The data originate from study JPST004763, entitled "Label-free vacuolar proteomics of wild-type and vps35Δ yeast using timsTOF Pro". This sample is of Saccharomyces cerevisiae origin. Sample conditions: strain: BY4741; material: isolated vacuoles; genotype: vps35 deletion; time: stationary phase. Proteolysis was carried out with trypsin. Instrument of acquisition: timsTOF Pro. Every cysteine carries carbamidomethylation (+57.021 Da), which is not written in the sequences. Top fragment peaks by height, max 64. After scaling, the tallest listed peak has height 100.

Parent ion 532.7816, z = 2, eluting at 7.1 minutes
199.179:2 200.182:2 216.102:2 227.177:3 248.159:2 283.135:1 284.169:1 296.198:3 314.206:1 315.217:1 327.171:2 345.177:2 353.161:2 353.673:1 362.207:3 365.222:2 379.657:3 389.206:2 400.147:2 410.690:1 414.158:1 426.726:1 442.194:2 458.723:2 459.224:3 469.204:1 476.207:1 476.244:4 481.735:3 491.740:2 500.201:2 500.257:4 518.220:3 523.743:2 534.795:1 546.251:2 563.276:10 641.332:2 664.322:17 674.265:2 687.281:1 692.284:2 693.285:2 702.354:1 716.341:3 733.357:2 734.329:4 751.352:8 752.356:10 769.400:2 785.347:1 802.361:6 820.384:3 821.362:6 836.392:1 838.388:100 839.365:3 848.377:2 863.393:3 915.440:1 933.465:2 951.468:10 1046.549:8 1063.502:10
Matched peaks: 199.179 = a2, 227.177 = b2, 248.159 = y2, 296.198 = b3-18, 314.206 = b3, 345.177 = y3-17, 362.207 = y3, 410.690 = y8-18^2, 459.224 = y4-17, 476.244 = y4, 546.251 = y5-17, 563.276 = y5, 664.322 = y6, 734.329 = y7-17, 751.352 = y7, 820.384 = y8-18, 821.362 = y8-17, 838.388 = y8, 933.465 = y9-18, 951.468 = y9
Proposed peptides:
  LLSSTSNNTK (confident)
Mods: none; Chemical formula: C43H77N13O18; Matched intensity: 62%; Bond coverage: 8 of 9; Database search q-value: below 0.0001; Protein match: Protein MON2 (MON2, P48563); Position in protein: 1133-1142; Precursor neutral mass: 1063.549 Da